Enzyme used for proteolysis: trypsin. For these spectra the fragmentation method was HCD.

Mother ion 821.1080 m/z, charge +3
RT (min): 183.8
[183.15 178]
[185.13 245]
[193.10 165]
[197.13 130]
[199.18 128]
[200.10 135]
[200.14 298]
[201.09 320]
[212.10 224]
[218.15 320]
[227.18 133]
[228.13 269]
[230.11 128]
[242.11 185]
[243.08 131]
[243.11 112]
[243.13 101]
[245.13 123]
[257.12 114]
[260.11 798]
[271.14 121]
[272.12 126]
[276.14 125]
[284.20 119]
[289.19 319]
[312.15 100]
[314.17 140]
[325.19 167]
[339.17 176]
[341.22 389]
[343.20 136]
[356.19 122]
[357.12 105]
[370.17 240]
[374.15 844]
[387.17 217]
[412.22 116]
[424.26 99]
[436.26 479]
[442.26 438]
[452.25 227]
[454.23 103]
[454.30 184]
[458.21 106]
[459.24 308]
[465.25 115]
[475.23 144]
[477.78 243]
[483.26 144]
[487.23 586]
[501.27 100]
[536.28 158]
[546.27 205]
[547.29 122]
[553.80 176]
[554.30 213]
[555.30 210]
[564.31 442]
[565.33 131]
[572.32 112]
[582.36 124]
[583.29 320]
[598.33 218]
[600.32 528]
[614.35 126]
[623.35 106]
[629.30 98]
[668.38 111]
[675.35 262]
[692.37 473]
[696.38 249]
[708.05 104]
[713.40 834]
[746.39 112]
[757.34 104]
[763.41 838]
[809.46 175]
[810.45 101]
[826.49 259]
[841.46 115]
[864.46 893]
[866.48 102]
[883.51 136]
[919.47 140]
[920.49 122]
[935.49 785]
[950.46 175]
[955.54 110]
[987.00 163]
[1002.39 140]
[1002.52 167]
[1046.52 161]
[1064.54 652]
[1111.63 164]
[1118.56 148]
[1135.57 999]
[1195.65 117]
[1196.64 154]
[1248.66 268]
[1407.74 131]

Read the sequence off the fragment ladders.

The precursor, m/z 821.1080 with charge state 3+, has neutral mass 2460.302 Da.

In the y series, reading runs from the C-terminus and begins at water plus a proton (19.018):
y2 218.15: +199.13 = a gap that could be A + K
y3 289.19: +71.04 = A
y4 436.26: +147.07 = F
y5 564.31: +128.05 = Q
y6 692.37: +128.06 = Q
y7 763.41: +71.04 = A
y8 864.46: +101.05 = T
y9 935.49: +71.03 = A
y10 1064.54: +129.05 = E
y11 1135.57: +71.03 = A
y12 1248.66: +113.09 = L/I
End of the y ladder to MH+: 1212.65 = residues left unassigned

b ladder from the N-terminus, baseline proton = 1.007:
b2 260.11: +259.10 = a gap that could be C + R, or M + Q
b3 374.15: +114.04 = N
b4 487.23: +113.08 = L/I
b5 600.32: +113.09 = L/I
b6 713.40: +113.08 = L/I
b7 826.49: +113.09 = L/I
b8 883.51: +57.02 = G

The complement of y 1248.66 lies 330.15 from b 883.51: residues left unassigned

Partial sequence: <259.10>NLLLLG<330.15>LAEATAQQFA<199.13>. Mass does not tell L from I, so L stands for either.

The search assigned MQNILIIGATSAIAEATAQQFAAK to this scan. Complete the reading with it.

The gap of 259.10 is MQ, calculated 259.099.
The gap of 330.15 is ATSA, calculated 330.154.
The gap of 199.13 is AK, calculated 199.132.
Calculated mass 2460.305 Da; observed 2460.302 Da.

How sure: 99%
Fragment matches: 185.13 [int AI], 199.18 [int IL-CO], 200.10 [int AQ], 200.14 [y2-H2O], 201.09 [int AE], 212.10 [int GAT-H2O], 218.15 [y2], 227.18 [int IL], 228.13 [int NI], 230.11 [int GAT], 243.08 [b2-NH3], 243.11 [int QN], 257.12 [int QQ], 260.11 [b2], 272.12 [int AEA], 276.14 [int QF], 284.20 [int IIG], 289.19 [y3], 314.17 [int IAE], 341.22 [int NIL], 343.20 [int IGAT], 356.19 [int QNI], 357.12 [b3-NH3], 374.15 [b3], 436.26 [y4], 454.30 [int NILI], 459.24 [a4], 475.23 [int AQQF], 487.23 [b4], 547.29 [y5-NH3], 564.31 [y5], 572.32 [a5], 583.29 [b5-NH3], 600.32 [b5], 675.35 [y6-NH3], 692.37 [y6], 696.38 [b6-NH3], 713.40 [b6], 746.39 [y7-NH3], 763.41 [y7], 809.46 [b7-NH3], 826.49 [b7], 864.46 [y8], 866.48 [b8-NH3], 883.51 [b8], 935.49 [y9], 1046.52 [y10-H2O], 1064.54 [y10], 1118.56 [y11-NH3], 1135.57 [y11], 1195.65 [b12-H2O], 1196.64 [b12-NH3], 1248.66 [y12]